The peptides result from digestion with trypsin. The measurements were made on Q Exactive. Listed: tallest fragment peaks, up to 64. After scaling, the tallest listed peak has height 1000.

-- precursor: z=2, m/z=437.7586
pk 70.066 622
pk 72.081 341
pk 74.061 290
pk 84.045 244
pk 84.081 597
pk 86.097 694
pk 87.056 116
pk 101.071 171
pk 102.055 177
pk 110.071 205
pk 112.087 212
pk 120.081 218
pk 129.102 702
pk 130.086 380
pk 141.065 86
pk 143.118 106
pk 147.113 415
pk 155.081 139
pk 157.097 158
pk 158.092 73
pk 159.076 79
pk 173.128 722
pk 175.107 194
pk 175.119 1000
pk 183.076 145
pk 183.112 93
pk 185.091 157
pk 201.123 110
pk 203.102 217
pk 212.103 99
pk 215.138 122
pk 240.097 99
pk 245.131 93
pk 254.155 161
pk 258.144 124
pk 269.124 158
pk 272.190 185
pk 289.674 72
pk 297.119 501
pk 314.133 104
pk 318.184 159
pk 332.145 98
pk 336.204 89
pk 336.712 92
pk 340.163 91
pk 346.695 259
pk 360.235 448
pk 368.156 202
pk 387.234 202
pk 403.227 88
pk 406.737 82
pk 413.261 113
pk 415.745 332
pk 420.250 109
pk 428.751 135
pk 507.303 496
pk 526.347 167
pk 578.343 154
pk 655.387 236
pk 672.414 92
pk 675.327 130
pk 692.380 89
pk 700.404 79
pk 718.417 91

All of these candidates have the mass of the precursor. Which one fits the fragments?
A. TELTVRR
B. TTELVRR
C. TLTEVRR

Answer: B
The b and y ion matches total 3 for A, 8 for B and 4 for C.

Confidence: 98%
Peaks accounted for: 175.119 = y1, 86.097 = imm L/I, 72.081 = imm V, 74.061 = a1, 84.045 = imm E-H2O, 655.387 = y5-NH3, 203.102 = b2, 112.087 = imm R-NH3, 387.234 = y6²⁺, 175.107 = a2, 272.190 = y4²⁺, 102.055 = imm E, 526.347 = y4-NH3, 185.091 = b2-H2O, 428.751 = precursor-H2O²⁺, 413.261 = y3-NH3, 314.133 = b3-H2O, 332.145 = b3, 672.414 = y5, 336.712 = y5²⁺, 700.404 = b6, 158.092 = y1-NH3